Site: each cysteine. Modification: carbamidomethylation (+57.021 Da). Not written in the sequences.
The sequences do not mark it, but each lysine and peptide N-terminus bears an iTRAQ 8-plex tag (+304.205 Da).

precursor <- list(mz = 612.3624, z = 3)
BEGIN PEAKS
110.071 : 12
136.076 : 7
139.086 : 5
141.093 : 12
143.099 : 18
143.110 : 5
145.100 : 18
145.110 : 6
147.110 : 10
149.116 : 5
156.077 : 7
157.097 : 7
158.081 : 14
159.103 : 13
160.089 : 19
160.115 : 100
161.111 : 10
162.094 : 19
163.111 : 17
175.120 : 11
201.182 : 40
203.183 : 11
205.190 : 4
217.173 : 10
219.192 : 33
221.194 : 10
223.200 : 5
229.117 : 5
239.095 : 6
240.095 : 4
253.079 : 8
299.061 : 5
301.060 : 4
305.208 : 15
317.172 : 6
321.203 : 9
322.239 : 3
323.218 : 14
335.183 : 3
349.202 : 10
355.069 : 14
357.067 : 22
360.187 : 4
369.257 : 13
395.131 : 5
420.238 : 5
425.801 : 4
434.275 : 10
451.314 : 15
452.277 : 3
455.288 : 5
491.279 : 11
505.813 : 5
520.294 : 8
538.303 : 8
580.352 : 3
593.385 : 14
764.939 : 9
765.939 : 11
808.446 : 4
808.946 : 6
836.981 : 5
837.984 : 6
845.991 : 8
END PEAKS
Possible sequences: unassigned
Measured neutral mass: 1834.065 Da

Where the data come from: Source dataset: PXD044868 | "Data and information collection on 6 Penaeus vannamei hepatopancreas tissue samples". The sample originates from Penaeus vannamei. Conditions of this sample: material: hepatopancreas; treatment: white spot syndrome virus infection; time: 12 h post infection. Digestion enzyme: trypsin. Mass spectrometer: Q Exactive HF.